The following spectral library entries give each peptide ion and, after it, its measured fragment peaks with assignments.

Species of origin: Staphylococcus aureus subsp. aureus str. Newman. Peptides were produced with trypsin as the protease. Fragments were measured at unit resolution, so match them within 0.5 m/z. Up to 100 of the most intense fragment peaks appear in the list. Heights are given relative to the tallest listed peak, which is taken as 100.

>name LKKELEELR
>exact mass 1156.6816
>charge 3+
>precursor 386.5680
|| Ion m/z || rel. int. || assignment ||
|| 129.11 || 11 ||  ||
|| 130.16 || 2 ||  ||
|| 143.15 || 8 ||  ||
|| 147.05 || 5 ||  ||
|| 155.12 || 2 ||  ||
|| 157.05 || 2 || y1-H2O ||
|| 158.13 || 3 || y1-NH3 ||
|| 169.19 || 2 ||  ||
|| 171.07 || 33 ||  ||
|| 175.16 || 11 || y1 ||
|| 185.21 || 4 ||  ||
|| 197.21 || 4 ||  ||
|| 198.23 || 2 ||  ||
|| 200.24 || 2 ||  ||
|| 201.16 || 2 ||  ||
|| 204.11 || 3 ||  ||
|| 211.16 || 1 ||  ||
|| 212.24 || 3 ||  ||
|| 213.18 || 7 ||  ||
|| 215.10 || 4 ||  ||
|| 216.17 || 1 ||  ||
|| 217.15 || 1 ||  ||
|| 218.15 || 1 ||  ||
|| 222.46 || 1 ||  ||
|| 223.37 || 1 ||  ||
|| 225.11 || 18 || b2-NH3 ||
|| 226.17 || 1 ||  ||
|| 228.06 || 1 ||  ||
|| 230.63 || 1 ||  ||
|| 232.24 || 3 ||  ||
|| 234.21 || 1 ||  ||
|| 235.19 || 2 ||  ||
|| 239.27 || 1 ||  ||
|| 240.18 || 3 ||  ||
|| 241.38 || 2 ||  ||
|| 242.13 || 5 || b2 ||
|| 243.22 || 2 ||  ||
|| 244.40 || 1 ||  ||
|| 245.20 || 2 ||  ||
|| 270.14 || 51 || y2-H2O ||
|| 274.19 || 8 ||  ||
|| 284.15 || 7 ||  ||
|| 288.21 || 16 || y2 ||
|| 292.68 || 9 ||  ||
|| 301.68 || 50 ||  ||
|| 311.14 || 9 ||  ||
|| 354.70 || 17 ||  ||
|| 355.34 || 50 ||  ||
|| 362.86 || 31 ||  ||
|| 369.30 || 16 ||  ||
|| 372.12 || 18 ||  ||
|| 374.56 || 13 ||  ||
|| 377.61 || 54 ||  ||
|| 417.32 || 15 || y3 ||
|| 440.40 || 6 ||  ||
|| 447.94 || 5 ||  ||
|| 450.04 || 9 || y7-H2O++ ||
|| 458.95 || 46 || y7++ ||
|| 495.27 || 10 ||  ||
|| 503.37 || 100 ||  ||
|| 509.61 || 12 ||  ||
|| 513.97 || 19 || y8-H2O++ ||
|| 522.99 || 61 || y8++ ||
|| 527.54 || 6 ||  ||
|| 529.69 || 10 ||  ||
|| 546.33 || 11 || y4 ||
|| 584.50 || 3 ||  ||
|| 588.48 || 7 ||  ||
|| 598.45 || 7 ||  ||
|| 602.42 || 99 ||  ||
|| 610.39 || 4 ||  ||
|| 612.44 || 3 || b5 ||
|| 644.49 || 3 ||  ||
|| 659.27 || 6 || y5 ||
|| 660.41 || 3 || y5 13C ||
|| 673.54 || 9 ||  ||
|| 757.57 || 1 ||  ||
|| 770.56 || 1 ||  ||
|| 788.61 || 2 || y6 ||
|| 789.55 || 3 ||  ||
|| 916.66 || 1 ||  ||
Match probability: 99%

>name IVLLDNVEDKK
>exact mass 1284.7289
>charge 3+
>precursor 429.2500
|| Ion m/z || rel. int. || assignment ||
|| 185.14 || 8 || a2 ||
|| 213.10 || 7 || b2 ||
|| 217.19 || 1 ||  ||
|| 275.28 || 2 ||  ||
|| 318.93 || 1 ||  ||
|| 341.09 || 5 ||  ||
|| 366.71 || 2 ||  ||
|| 401.31 || 2 ||  ||
|| 408.21 || 2 ||  ||
|| 411.35 || 3 || a4 ||
|| 414.58 || 2 ||  ||
|| 417.98 || 2 ||  ||
|| 419.97 || 8 ||  ||
|| 420.75 || 2 ||  ||
|| 480.85 || 6 || y8++ ||
|| 528.25 || 2 ||  ||
|| 530.22 || 1 ||  ||
|| 533.58 || 1 ||  ||
|| 535.74 || 2 ||  ||
|| 537.39 || 100 || y9++ ||
|| 538.65 || 2 ||  ||
|| 551.06 || 4 ||  ||
|| 585.70 || 1 ||  ||
|| 586.91 || 17 || y10++ ||
|| 612.48 || 3 ||  ||
|| 670.72 || 1 ||  ||
|| 799.65 || 1 ||  ||
Match probability: 99%